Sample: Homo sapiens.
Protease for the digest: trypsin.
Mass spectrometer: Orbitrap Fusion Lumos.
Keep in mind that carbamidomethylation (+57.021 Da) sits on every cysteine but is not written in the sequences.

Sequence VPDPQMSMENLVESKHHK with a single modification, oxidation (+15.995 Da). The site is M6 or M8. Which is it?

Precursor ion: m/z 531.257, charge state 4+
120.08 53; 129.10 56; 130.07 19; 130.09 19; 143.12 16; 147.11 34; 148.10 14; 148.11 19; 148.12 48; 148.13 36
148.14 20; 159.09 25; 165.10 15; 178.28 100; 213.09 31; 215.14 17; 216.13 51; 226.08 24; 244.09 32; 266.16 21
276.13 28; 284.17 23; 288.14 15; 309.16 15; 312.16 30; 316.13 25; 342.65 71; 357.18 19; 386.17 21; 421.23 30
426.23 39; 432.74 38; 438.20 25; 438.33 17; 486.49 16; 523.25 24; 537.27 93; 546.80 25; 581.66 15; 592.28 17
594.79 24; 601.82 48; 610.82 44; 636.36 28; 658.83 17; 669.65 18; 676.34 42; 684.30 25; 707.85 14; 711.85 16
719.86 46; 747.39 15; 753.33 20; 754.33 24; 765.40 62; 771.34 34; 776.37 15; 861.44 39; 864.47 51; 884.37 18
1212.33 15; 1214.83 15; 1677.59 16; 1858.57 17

VPDPQM(+15.99)SMENLVESKHHK, modified at M6. M6 accounts for y11++ at 676.34, y12++ at 719.86 and b7 at 771.34, which M8 cannot do.

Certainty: strong
Close rivals: PVDPQM(+15.99)SMENLVESKHHK (very weak)
Peak assignments (top candidate):
mz,ion
147.11,y1
284.17,y2
421.23,y3
636.36,y5
765.40,y6
864.47,y7
432.74,y7++
610.82,y10++
676.34,y11++
719.86,y12++
312.16,b3
537.27,b5
684.30,b6
771.34,b7
129.10,y1-H2O
130.09,y1-NH3
266.16,y2-H2O
747.39,y6-H2O
601.82,y10-H2O++
753.33,b7-H2O
884.37,b8-H2O
357.18,int(ENL)
438.20,int(PDPQ)